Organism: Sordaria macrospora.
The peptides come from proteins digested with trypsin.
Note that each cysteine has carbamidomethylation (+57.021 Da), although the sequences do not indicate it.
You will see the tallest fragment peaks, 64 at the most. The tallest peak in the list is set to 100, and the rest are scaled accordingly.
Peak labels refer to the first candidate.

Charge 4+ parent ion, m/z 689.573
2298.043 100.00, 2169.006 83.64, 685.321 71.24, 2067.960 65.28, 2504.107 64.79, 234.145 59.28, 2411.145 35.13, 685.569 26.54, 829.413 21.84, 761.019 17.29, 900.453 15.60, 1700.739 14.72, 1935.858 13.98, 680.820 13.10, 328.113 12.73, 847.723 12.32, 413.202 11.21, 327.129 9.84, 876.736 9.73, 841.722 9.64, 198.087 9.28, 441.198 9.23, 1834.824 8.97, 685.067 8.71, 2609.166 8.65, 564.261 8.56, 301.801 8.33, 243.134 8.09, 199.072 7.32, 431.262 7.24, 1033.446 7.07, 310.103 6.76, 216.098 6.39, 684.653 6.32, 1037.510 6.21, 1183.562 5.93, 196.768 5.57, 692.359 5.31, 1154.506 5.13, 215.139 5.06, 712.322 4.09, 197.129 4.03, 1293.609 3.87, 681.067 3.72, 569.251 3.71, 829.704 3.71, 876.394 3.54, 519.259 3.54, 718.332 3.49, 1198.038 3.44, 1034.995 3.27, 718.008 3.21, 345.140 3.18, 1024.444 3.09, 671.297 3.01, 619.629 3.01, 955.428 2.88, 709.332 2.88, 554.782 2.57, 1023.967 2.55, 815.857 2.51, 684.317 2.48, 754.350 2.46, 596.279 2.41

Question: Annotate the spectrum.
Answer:
y2: 234.145
y5: 564.261
y6: 692.359
y7: 829.413
y8: 900.453
y9: 1037.510
y9(2+): 519.259
y10(2+): 554.782
y18: 2067.960
y19: 2169.006
y20: 2298.043
y21: 2411.145
b2: 216.098
b3: 345.140
b23: 2609.166
b2-18: 198.087
b2-17: 199.072
b3-18: 327.129
b3-17: 328.113
b4-17: 441.198
b5-18: 569.251
b6-17: 671.297
b14-17(2+): 815.857
b15-18: 1700.739
b17-17(2+): 955.428
b22-18: 2504.107
precursor-18(4+): 685.067
precursor-17(4+): 685.321
internal EI-28: 215.139
internal EI: 243.134
precursor-17(4+)+i: 685.569

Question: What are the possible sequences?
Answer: {"QSEIETPDRYNEGQAHAHKNTDSK": "confident"}

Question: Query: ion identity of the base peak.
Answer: The signal at m/z 2298.043 corresponds to y20, namely the last 20 residues (ETPDRYNEGQAHAHKNTDSK), charge 1+.